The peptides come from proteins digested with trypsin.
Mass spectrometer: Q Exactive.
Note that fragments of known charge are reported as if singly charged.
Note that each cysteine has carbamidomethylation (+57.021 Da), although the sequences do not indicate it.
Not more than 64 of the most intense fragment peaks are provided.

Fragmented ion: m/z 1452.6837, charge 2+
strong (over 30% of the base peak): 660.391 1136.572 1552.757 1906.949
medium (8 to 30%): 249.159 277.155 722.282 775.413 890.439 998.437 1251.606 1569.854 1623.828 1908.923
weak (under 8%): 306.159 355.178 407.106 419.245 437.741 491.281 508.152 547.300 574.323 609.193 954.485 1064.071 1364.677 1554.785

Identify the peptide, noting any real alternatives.
YIITTCMDPWATSIDFVDDLGAIMR
Confidence in the match: very high, 99%
Alternatives: none close

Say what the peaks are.
249.16 -> a2, 277.16 -> b2, 306.16 -> y2, 355.18 -> int PWA, 407.11 -> int CMD, 419.25 -> y3, 491.28 -> b4, 508.15 -> int TCMD, 547.30 -> y5, 574.32 -> b5-H2O, 660.39 -> y6, 775.41 -> y7, 890.44 -> y8, 998.44 -> b8, 1136.57 -> y10, 1251.61 -> y11, 1364.68 -> y12, 1552.76 -> y14, 1623.83 -> y15, 1906.95 -> y17

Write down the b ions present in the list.
b2, b4 and b8.

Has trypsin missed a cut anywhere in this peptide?
None.

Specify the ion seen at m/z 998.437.
The signal at m/z 998.437 corresponds to b8, namely the first 8 residues (YIITTCMD), charge 1+.

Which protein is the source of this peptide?
Uncharacterized protein (NEMVEDRAFT_v1g208016, A7S7J3), residues 657 to 681.